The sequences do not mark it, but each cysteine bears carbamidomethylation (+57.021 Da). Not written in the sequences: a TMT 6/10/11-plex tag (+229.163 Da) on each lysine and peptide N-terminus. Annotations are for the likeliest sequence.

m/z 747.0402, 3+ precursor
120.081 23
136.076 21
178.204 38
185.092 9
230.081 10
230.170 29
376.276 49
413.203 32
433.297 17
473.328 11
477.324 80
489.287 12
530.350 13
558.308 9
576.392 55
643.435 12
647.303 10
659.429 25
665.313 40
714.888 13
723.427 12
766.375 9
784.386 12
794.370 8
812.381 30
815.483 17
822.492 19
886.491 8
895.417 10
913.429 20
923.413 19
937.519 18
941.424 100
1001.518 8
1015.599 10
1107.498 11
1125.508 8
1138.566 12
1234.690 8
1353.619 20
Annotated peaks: none
Top candidate: not identified

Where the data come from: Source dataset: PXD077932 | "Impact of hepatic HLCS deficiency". The sample was sourced from Mus musculus. Sample conditions: run type: fraction series; material: liver; genotype: Hlcs floxed; time: 24 h fasted; tmt mix: eGFP-injected control and iCre-injected Hlcs liver knockout; fraction: 1. Digestion of the proteins employed trypsin. Acquisition details: instrument Orbitrap Fusion Lumos, fragmentation HCD.